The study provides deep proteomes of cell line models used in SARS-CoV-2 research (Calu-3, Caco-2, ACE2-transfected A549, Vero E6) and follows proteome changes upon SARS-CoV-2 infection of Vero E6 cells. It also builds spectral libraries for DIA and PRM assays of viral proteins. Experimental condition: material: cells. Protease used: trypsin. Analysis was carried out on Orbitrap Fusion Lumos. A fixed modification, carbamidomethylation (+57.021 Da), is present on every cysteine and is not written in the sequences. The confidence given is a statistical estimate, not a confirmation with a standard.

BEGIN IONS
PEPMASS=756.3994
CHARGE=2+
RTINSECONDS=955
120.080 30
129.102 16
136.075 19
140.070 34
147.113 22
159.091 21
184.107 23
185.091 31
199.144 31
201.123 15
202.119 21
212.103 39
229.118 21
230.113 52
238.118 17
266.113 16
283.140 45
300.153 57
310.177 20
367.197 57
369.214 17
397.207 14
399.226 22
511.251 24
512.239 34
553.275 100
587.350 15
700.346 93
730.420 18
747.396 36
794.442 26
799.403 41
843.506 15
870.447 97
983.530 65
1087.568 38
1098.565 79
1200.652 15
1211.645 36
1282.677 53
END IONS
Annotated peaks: y1 = 147.113, y2 = 310.177, y3 = 367.197, y4 = 553.275, y5 = 700.346, y6 = 799.403, y7 = 870.447, y8 = 983.530, y9 = 1098.565, y10 = 1211.645, y11 = 1282.677, b2 = 230.113, y1-18 = 129.102, b2-18 = 212.103, b3-18 = 283.140, b4-17 = 397.207, b5-18 = 511.251, b5-17 = 512.239, b8-18 = 794.442, a2 = 202.119, precursor-18(2+) = 747.396, int(LD-28) = 201.123, int(LD) = 229.118, int(ALD) = 300.153, int(DIAV) = 399.226, imm. F = 120.080, imm. Y = 136.075, imm. W = 159.091
Peptide candidates: {"QTALDIAVFWGYK": "almost certain"}
Mods: none
Calculated monoisotopic mass: 1510.7820 Da
Precursor error: +1.5 ppm
Cleavages seen: 11 of 12
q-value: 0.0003
Precursor neutral mass: 1510.784 Da